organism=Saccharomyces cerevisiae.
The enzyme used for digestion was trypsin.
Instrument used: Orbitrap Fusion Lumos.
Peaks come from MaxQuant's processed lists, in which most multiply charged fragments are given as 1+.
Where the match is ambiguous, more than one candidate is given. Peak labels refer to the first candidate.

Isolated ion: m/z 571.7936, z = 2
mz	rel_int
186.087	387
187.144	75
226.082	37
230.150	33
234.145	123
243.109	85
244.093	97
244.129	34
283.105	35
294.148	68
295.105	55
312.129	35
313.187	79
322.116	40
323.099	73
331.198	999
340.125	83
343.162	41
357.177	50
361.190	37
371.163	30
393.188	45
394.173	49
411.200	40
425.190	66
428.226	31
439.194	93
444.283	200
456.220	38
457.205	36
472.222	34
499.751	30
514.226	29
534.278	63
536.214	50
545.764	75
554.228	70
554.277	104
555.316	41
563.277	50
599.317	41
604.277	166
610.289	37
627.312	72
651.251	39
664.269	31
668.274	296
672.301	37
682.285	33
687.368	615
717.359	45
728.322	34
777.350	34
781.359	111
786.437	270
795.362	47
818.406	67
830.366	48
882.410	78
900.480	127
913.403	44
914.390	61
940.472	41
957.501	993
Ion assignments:
y2 +SK 234.145
y3 +P 331.198
y4 +L 444.283
y6 +DQ 687.368
y7 +V 786.437
y8 +N 900.480
y9 +G 957.501
b2 +GQ 186.087
b3 +G 243.109
b5 +NV 456.220
y3-H2O 313.187
y5-NH3 555.316
y9-NH3 940.472
y10-H2O++ 534.278
b3-NH3 226.082
b4-NH3 340.125
b5-NH3 439.194
b7-NH3 682.285
b8-NH3 795.362
a5 428.226
precursor-NH3++ 563.277
int DQ 244.093
int VDQ 343.162
int DQL 357.177
int NVDQ 457.205
Suggested sequence: GQGNVDQLPSK - 99%
Chemical formula: C47H79N15O18; Share of listed intensity explained: 66%; Backbone bonds with an ion: 7 of 10; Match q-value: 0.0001; Taxon: Saccharomyces cerevisiae; Precursor neutral mass: 1141.573 Da